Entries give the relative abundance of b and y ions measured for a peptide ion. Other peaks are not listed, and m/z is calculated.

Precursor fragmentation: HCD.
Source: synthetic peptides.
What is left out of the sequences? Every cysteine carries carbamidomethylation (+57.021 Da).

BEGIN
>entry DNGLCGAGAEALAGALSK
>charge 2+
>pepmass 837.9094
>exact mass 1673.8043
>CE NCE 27
#m/e  relative abundance [%]  annotation
147.113  4  y1
230.077  18  b2
234.145  18  y2
287.099  81  b3
347.229  17  y3
400.183  25  b4
418.266  6  y4
475.287  30  y5
546.325  31  y6
560.213  8  b5
617.235  4  b6
638.322  25  y14++
659.409  15  y7
688.272  8  b7
694.864  11  y15++
723.375  3  y16++
730.446  21  y8
745.293  3  b8
780.396  1  y17++
816.331  3  b9
859.488  31  y9
930.525  18  y10
945.373  2  b10
987.547  100  y11
1016.410  3  b11
1058.584  27  y12
1115.605  93  y13
1129.494  3  b12
1200.531  2  b13
1275.636  100  y14
1328.590  1  b15
1388.720  5  y15
1441.674  2  b16
1445.742  3  y16
END

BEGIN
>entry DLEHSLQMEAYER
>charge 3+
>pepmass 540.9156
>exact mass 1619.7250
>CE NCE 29
#m/e  relative abundance [%]  annotation
175.119  16  y1
229.118  7  b2
234.116  4  y3++
269.635  1  y4++
304.162  15  y2
348.172  4  b6++
399.676  2  y6++
412.201  12  b7++
467.225  45  y3
477.721  3  b8++
495.220  10  b4
538.262  100  y4
582.252  19  b5
632.293  1  y10++
667.305  76  y5
695.336  24  b6
798.345  63  y6
823.394  58  b7
926.404  5  y7
954.435  16  b8
1083.478  2  b9
1126.520  3  y9
END

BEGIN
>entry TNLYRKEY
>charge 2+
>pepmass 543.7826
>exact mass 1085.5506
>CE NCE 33
#m/e  relative abundance [%]  annotation
182.081  24  y1
216.098  87  b2
311.124  2  y2
329.182  12  b3
379.695  5  y5++
388.724  3  b6++
436.237  22  y6++
453.246  41  b7++
493.259  32  y7++
595.320  23  y4
648.346  8  b5
758.383  91  y5
776.441  17  b6
871.467  100  y6
905.484  7  b7
985.510  18  y7
END

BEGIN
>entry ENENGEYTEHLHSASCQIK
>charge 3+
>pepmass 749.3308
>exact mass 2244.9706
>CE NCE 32
#m/e  relative abundance [%]  annotation
147.113  31  y1
244.093  40  b2
260.197  16  y2
548.286  13  y4
590.798  26  y10++
635.318  25  y5
655.320  19  y11++
705.843  64  y12++
706.355  43  y6
787.375  100  y13++
793.387  63  y7
851.896  22  y14++
880.407  71  y15++
930.446  65  y8
937.429  59  y16++
1001.950  21  y17++
1043.530  23  y9
END